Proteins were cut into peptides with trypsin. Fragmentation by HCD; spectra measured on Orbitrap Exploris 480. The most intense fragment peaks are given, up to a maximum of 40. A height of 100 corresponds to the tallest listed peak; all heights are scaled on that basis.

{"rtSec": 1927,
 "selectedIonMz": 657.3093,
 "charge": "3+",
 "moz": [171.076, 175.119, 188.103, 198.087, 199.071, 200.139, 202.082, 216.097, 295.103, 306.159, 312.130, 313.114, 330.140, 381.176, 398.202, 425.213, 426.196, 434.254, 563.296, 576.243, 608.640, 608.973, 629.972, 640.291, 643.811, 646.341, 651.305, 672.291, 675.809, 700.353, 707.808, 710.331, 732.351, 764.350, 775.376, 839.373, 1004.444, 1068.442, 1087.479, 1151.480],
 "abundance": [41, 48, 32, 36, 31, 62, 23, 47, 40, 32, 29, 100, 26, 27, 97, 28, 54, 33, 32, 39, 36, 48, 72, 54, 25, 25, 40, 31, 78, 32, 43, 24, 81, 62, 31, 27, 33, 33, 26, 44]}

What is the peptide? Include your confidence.
QSNILAKM(ox)NDEM(ox)EKMR - 99%

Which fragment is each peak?
175.119 is y1 | 306.159 is y2 | 434.254 is y3 | 563.296 is y4 | 710.331 is y5 | 839.373 is y6 | 1068.442 is y8 | 672.291 is y10++ | 707.808 is y11++ | 764.350 is y12++ | 216.097 is b2 | 330.140 is b3 | 775.376 is y6-CH4SO | 1004.444 is y8-CH4SO | 1151.480 is y9-CH4SO | 640.291 is y10-CH4SO++ | 675.809 is y11-CH4SO++ | 732.351 is y12-CH4SO++ | 198.087 is b2-H2O | 199.071 is b2-NH3 | 312.130 is b3-H2O | 313.114 is b3-NH3 | 425.213 is b4-H2O | 426.196 is b4-NH3 | 188.103 is a2 | 651.305 is precursor-H2O+++ | 200.139 is internal-AK | 202.082 is internal-SN